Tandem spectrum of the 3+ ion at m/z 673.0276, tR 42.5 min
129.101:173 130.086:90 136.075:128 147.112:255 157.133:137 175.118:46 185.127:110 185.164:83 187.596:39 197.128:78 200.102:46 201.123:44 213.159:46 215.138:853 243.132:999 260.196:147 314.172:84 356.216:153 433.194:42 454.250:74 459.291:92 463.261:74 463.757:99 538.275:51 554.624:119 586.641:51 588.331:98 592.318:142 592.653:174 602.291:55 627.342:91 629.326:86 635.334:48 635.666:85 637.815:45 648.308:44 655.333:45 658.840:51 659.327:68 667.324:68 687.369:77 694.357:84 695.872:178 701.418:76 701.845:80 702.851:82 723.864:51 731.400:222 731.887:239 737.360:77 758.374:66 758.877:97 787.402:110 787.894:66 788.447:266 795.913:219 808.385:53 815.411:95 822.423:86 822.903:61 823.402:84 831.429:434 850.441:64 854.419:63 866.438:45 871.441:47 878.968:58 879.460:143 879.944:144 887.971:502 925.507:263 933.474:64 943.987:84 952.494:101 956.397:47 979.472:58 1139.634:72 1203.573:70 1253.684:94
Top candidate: LELAEAHNTIHSLEAQLK, 0.99
Elemental formula: C88H145N25O29 | Theoretical neutral mass: 2016.0640 Da | Explained intensity: 70% | Bonds covered: 17 of 17 | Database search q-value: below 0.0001 | Protein match: Moesin/ezrin/radixin homolog 1 (erm-1, G5EGU8) | Protein positions: 360-377 | Organism: Caenorhabditis elegans | Measured neutral mass: 2016.061 Da
Peak labels: 129.101: y1-H2O | 130.086: y1-NH3 | 147.112: y1 | 157.133: LA-CO internal | 185.127: LA internal | 200.102: AQ internal | 201.123: SL internal | 215.138: a2 | 243.132: b2 | 260.196: y2 | 314.172: ELA internal | 356.216: b3 | 454.250: y8-H2O++ | 459.291: y4 | 463.261: y8++ | 538.275: b10-NH3++ | 554.624: y15+++ | 588.331: y5 | 592.318: y16+++ | 592.653: y16+++ isotope | 635.334: y17+++ | 635.666: y17+++ isotope | 695.872: y12++ | 701.418: y6 | 731.400: y13++ | 787.402: y14-NH3++ | 788.447: y7 | 795.913: y14++ | 815.411: b15++ | 822.423: y15-H2O++ | 831.429: y15++ | 878.968: y16-H2O++ | 887.971: y16++ | 925.507: y8 | 943.987: y17-NH3++ | 952.494: y17++ | 979.472: b9 | 1139.634: y10 | 1253.684: y11

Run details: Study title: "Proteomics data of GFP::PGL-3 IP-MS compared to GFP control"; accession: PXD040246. The biological source of the sample is Caenorhabditis elegans. Experimental condition: material: embryos; treatment: heat stress (26 °C); extract: GFP-Trap immunoprecipitation. The peptides result from digestion with trypsin. Acquired on Orbitrap Exploris 480 with HCD.